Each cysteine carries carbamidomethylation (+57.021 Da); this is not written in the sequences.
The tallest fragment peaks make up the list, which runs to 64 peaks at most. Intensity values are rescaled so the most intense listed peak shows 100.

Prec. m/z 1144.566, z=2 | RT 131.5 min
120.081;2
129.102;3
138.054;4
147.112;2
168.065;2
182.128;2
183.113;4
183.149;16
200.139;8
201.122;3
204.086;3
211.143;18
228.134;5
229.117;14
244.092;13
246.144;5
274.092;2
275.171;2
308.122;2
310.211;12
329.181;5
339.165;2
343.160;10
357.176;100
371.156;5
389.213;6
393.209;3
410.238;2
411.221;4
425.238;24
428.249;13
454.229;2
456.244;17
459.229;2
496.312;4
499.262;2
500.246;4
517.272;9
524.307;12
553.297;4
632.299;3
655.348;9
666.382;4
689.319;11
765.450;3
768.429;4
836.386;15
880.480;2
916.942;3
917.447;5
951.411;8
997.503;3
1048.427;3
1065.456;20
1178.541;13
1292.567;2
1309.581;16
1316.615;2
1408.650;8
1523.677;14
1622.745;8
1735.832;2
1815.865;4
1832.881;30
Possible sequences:
- IDQVPIVDVMINDFGDQNQK (prob. 99%)
Chemical formula: C99H158N26O34S
Theoretical neutral mass: 2287.1154 Da
Intensity explained: 90%
Bond coverage: 18 of 19
Organism: Homo sapiens
Fragment matches: immonium F (120.08); y1-H2O+ (129.10); y1+ (147.11); int PI-CO (183.15); int QV-CO (200.14); a2+ (201.12); int PI (211.14); int QV (228.13); b2+ (229.12); int DQ (244.09); y2+ (275.17); int VPI (310.21); a3+ (329.18); b3-H2O+ (339.17); int DQV (343.16); b3+ (357.18); y3+ (389.21); int PIVD (425.24); a4+ (428.25); b4+ (456.24); int DVMI (459.23); y4-H2O+ (499.26); y4-NH3+ (500.25); y4+ (517.27); int PIVDV (524.31); b5+ (553.30); y5+ (632.30); int PIVDVM (655.35); b6+ (666.38); y6+ (689.32); b7+ (765.45); y7+ (836.39); b8+ (880.48); y16++ (916.94); y16++ M+1 (917.45); y8+ (951.41); y9-NH3+ (1048.43); y9+ (1065.46); y10+ (1178.54); y11+ (1309.58); y12+ (1408.65); y13+ (1523.68); y14+ (1622.75); y15+ (1735.83); y16-NH3+ (1815.87); y16+ (1832.88)

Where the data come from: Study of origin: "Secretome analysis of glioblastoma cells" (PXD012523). organism=Homo sapiens. Sample details: strain: LN308 glioblastoma cell line; material: conditioned medium (secretome); medium: serum-free DMEM; extract: ethanol-precipitated proteins, tryptic digest. Proteolysis was carried out with trypsin. Instrument: Q Exactive, HCD.